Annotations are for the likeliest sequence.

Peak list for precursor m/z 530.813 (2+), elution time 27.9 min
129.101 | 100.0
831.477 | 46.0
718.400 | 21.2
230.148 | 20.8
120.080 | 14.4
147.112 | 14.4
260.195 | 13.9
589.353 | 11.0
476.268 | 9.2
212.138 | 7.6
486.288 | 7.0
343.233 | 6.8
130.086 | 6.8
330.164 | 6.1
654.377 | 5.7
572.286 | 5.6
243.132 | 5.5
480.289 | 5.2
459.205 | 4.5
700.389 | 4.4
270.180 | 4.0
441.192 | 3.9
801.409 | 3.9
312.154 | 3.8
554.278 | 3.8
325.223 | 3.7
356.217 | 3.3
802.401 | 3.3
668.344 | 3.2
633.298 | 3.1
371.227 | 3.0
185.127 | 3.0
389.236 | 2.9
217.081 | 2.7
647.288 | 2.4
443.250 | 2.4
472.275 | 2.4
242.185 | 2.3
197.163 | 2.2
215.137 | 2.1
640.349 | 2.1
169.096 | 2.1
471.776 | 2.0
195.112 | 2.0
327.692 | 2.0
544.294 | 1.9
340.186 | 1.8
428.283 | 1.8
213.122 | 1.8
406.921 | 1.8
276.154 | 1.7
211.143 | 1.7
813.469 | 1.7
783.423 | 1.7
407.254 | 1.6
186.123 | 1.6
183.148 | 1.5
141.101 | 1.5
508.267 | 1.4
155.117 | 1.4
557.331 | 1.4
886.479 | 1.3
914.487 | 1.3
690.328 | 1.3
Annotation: y1-H2O 129.10, y1-NH3 130.09, y1 147.11, b2-H2O 212.14, b2-NH3 213.12, int IE-CO 215.14, int SE 217.08, b2 230.15, y2-H2O 242.19, int IE 243.13, y2 260.20, int ELS-H2O 312.15, b3-H2O 325.22, b6-H2O^2+ 327.69, int ELS 330.16, b3 343.23, int IEL 356.22, y3-H2O 371.23, y3 389.24, int IELS 443.25, int ELSE 459.21, y8-NH3^2+ 471.78, b4 472.28, y4 476.27, y8^2+ 480.29, y5 589.35, b6-H2O 654.38, y6-H2O 700.39, y6 718.40, b7-H2O 783.42, y7-H2O 813.47, y7 831.48
Peptide candidates: {"TKIELSELK": 0.99}
Chemical formula: C47H85N11O16
Calculated mass: 1059.6176 Da
Intensity explained: 78%
Bonds covered: 8 of 8
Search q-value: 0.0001
Precursor neutral mass: 1059.611 Da
Order not shown by the fragments: none

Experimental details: The protein sample was treated with trypsin for digestion. Acquired on Orbitrap Exploris 480 with HCD.